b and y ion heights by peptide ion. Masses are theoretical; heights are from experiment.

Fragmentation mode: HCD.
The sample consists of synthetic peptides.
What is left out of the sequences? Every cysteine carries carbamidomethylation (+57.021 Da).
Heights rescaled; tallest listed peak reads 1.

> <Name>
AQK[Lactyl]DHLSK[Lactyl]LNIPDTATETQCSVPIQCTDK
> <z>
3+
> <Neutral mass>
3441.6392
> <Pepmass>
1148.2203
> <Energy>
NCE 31
#mz	height	Ion
147.113	0.30	y1
200.103	0.09	b2
262.140	0.09	y2
363.187	0.28	y3
400.219	0.04	b3
526.772	0.02	b8++
583.314	0.32	b9++
604.276	0.13	y10++
640.336	0.96	b10++
652.305	0.30	b5
696.878	0.44	b11++
765.389	0.15	b6
939.484	0.24	b16++
1025.956	0.15	y18++
1047.514	0.04	y9
1052.537	0.25	b8
1054.529	0.04	b18++
1139.520	0.14	y20++
1165.621	0.53	b9
1279.664	0.41	b10
1335.603	0.02	y11
1392.748	1.00	b11
1838.826	0.04	y16

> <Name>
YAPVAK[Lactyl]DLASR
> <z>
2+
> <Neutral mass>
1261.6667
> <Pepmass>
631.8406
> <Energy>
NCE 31
#mz	height	Ion
175.119	0.13	y1
235.108	0.16	b2
262.151	0.04	y2
332.160	0.02	b3
333.188	0.06	y3
351.695	0.03	b6++
381.211	0.02	y6++
416.730	0.03	y7++
431.229	0.01	b4
446.272	0.11	y4
466.264	0.02	y8++
501.269	0.01	b9++
502.266	0.01	b5
514.790	1.00	y9++
550.309	0.12	y10++
561.299	0.21	y5
702.382	0.06	b6
761.415	0.18	y6
832.452	0.78	y7
931.521	0.19	y8
1001.530	0.01	b9
1028.573	0.45	y9
1088.562	0.01	b10
1099.611	0.01	y10

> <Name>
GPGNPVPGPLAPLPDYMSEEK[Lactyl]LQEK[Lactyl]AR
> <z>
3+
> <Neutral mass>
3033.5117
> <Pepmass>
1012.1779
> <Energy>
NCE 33
#mz	height	Ion
155.081	0.15	b2
175.119	0.67	y1
246.156	0.43	y2
326.146	0.21	b4
446.272	0.45	y3
522.267	0.41	b6
575.315	0.53	y4
676.341	0.08	b8
703.373	0.85	y5
816.457	1.00	y6
886.478	0.11	b10
934.441	0.11	y14++
957.515	0.54	b11
1016.573	0.37	y7
1145.616	0.54	y8
1167.652	0.71	b13
1274.659	0.26	y9
1361.691	0.70	y10
1379.732	0.22	b15
1492.731	0.21	y11
1867.874	0.10	y14

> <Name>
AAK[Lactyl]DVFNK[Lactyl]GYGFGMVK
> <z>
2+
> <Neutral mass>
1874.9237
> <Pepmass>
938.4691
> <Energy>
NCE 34
#mz	height	Ion
143.081	0.08	b2
147.113	0.28	y1
246.181	0.21	y2
343.198	0.61	b3
377.222	0.07	y3
434.243	0.37	y4
458.225	0.65	b4
557.293	0.12	b5
581.312	0.17	y5
638.333	0.62	y6
704.361	0.07	b6
801.396	0.30	y7
858.418	1.00	y8
1058.534	0.45	y9
1172.577	0.53	y10
1319.645	0.82	y11
1418.714	0.22	y12
1533.741	0.31	y13

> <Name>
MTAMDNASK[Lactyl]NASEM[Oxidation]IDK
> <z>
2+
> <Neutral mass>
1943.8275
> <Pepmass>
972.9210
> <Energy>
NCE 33
#mz	height	Ion
147.113	0.33	y1
233.095	0.51	b2
262.140	0.66	y2
304.133	1.00	b3
375.224	0.39	y3
522.259	0.40	y4
550.200	0.25	b5
651.302	0.20	y5
735.280	0.25	b7
738.334	0.56	y6
809.371	0.59	y7
923.414	0.85	y8
1123.530	0.57	y9
1210.562	0.77	y10
1281.599	0.30	y11
1395.642	0.20	y12
1510.669	0.29	y13

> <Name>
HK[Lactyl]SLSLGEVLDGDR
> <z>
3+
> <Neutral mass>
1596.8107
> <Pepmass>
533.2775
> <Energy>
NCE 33
#mz	height	Ion
175.119	0.57	y1
290.146	0.06	y2
313.169	0.05	b5++
338.182	0.33	b2
347.167	0.66	y3
425.214	0.07	b3
462.194	0.67	y4
538.298	0.11	b4
575.278	1.00	y5
625.330	0.28	b5
626.333	0.12	b11++
674.347	0.33	y6
738.414	0.11	b6
795.436	0.21	b7
803.389	0.08	y7
860.411	0.26	y8
924.479	0.52	b8
1023.547	0.08	b9

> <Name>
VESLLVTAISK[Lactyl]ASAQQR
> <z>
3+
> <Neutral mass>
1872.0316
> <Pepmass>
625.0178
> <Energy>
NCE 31
#mz	height	Ion
175.119	0.14	y1
216.122	0.01	y3++
229.118	0.37	b2
251.640	0.01	y4++
295.156	0.01	y5++
303.178	0.11	y2
316.150	0.13	b3
330.675	0.01	y6++
429.234	0.05	b4
430.733	0.05	y7++
431.236	0.26	y3
474.249	0.10	y8++
502.273	0.25	y4
530.791	0.02	y9++
542.318	0.13	b5
566.309	0.02	y10++
589.305	0.85	y5
607.356	0.02	b11++
616.833	0.01	y11++
641.387	0.07	b6
660.342	1.00	y6
666.367	0.01	y12++
742.435	0.04	b7
779.452	0.01	y14++
813.472	0.08	b8
860.458	0.23	y7
926.556	0.04	b9
947.490	0.65	y8
1013.588	0.01	b10
1060.575	0.09	y9
1131.612	0.07	y10
1232.659	0.07	y11
1284.741	0.01	b12
1331.728	0.02	y12
1371.773	0.01	b13
1444.812	0.01	y13

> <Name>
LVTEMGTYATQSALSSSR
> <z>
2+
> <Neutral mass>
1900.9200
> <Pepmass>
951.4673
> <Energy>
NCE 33
#mz	height	Ion
175.119	0.10	y1
213.160	0.31	b2
262.151	0.06	y2
314.207	0.17	b3
349.183	0.11	y3
436.215	0.26	y4
443.250	0.13	b4
549.299	0.12	y5
574.291	0.03	b5
620.336	0.12	y6
707.368	0.28	y7
835.427	0.23	y8
936.474	0.56	y9
1007.512	0.82	y10
1170.575	0.66	y11
1271.623	0.31	y12
1328.644	1.00	y13
1459.685	0.35	y14
1588.727	0.16	y15
1689.775	0.15	y16

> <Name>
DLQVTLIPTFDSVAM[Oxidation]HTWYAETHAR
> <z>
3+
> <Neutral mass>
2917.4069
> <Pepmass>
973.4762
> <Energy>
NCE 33
#mz	height	Ion
175.119	0.22	y1
229.118	0.31	b2
246.156	0.06	y2
357.177	0.44	b3
383.215	0.04	y3
456.245	0.19	b4
484.263	0.16	y4
557.293	0.11	b5
613.305	0.09	y5
670.377	0.05	b6
684.342	0.12	y6
745.336	0.06	y12++
838.386	0.08	y14++
847.406	0.16	y7
943.472	0.06	b17++
969.434	0.07	y16++
1019.957	0.05	y17++
1033.485	0.29	y8
1068.484	1.00	y18++
1125.026	0.21	y19++
1134.533	0.28	y9
1181.568	0.10	y20++
1232.092	0.06	y21++
1271.592	0.34	y10
1418.627	0.10	y11
1489.664	0.18	y12
1588.733	0.04	y13
1675.765	0.05	y14

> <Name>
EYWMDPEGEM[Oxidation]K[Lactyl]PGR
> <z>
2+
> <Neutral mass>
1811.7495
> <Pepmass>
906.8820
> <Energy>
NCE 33
#mz	height	Ion
175.119	0.22	y1
293.113	0.26	b2
329.193	0.64	y3
479.193	0.22	b3
529.309	0.12	y4
544.756	0.20	y9++
676.345	0.23	y5
862.409	0.25	y7
991.451	0.10	y8
1088.504	1.00	y9
1203.531	0.23	y10
1334.572	0.21	y11
1520.651	0.19	y12